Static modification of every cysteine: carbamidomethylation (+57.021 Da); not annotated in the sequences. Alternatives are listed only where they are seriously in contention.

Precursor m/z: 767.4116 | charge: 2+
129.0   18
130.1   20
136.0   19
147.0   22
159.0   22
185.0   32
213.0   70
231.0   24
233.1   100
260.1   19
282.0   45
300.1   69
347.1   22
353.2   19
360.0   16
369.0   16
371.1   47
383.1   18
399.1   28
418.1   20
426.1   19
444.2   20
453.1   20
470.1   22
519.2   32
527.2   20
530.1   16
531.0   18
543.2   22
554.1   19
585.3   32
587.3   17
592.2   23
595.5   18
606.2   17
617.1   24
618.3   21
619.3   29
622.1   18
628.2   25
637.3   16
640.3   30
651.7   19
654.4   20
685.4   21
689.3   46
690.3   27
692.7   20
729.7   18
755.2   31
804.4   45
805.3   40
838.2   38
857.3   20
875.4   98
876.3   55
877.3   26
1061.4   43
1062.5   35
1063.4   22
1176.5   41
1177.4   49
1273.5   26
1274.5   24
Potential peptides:
- LFPDSVADAVTASLK | 0.99
PTMs: none
Elemental formula: C69H112N16O23
Calculated mass: 1532.8086 Da
Precursor mass error: +0.0 ppm
Matched intensity: 38%
Bond coverage: 12 of 14
Protein: Aldo/keto reductase (Tery_0458, Q119A8)
Position in protein: 94-108
Protein's organism: Trichodesmium erythraeum
Explained peaks:
129.0   18 = y1-H2O
130.1   20 = ?
136.0   19 = ?
147.0   22 = y1
159.0   22 = ?
185.0   32 = ?
213.0   70 = ?
231.0   24 = ?
233.1   100 = a2
260.1   19 = y2
282.0   45 = ?
300.1   69 = ?
347.1   22 = y3
353.2   19 = ?
360.0   16 = ?
369.0   16 = ?
371.1   47 = ?
383.1   18 = ?
399.1   28 = ?
418.1   20 = y4
426.1   19 = ?
444.2   20 = ?
453.1   20 = ?
470.1   22 = ?
519.2   32 = y5
527.2   20 = ?
530.1   16 = ?
531.0   18 = ?
543.2   22 = b5-NH3
554.1   19 = ?
585.3   32 = ?
587.3   17 = ?
592.2   23 = ?
595.5   18 = ?
606.2   17 = ?
617.1   24 = ?
618.3   21 = y6
619.3   29 = ?
622.1   18 = ?
628.2   25 = ?
637.3   16 = y13++
640.3   30 = ?
651.7   19 = ?
654.4   20 = ?
685.4   21 = ?
689.3   46 = y7
690.3   27 = y7 iso1
692.7   20 = ?
729.7   18 = ?
755.2   31 = ?
804.4   45 = y8
805.3   40 = ?
838.2   38 = ?
857.3   20 = ?
875.4   98 = y9
876.3   55 = y9 iso1
877.3   26 = ?
1061.4   43 = y11
1062.5   35 = y11 iso1
1063.4   22 = ?
1176.5   41 = y12
1177.4   49 = ?
1273.5   26 = y13
1274.5   24 = ?

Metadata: Sample origin: Trichodesmium erythraeum IMS101. Sample details: strain: IMS101. The proteins were cleaved with trypsin. Analysis was carried out on Orbitrap Fusion. Expect fragment mass errors of up to 0.5 m/z.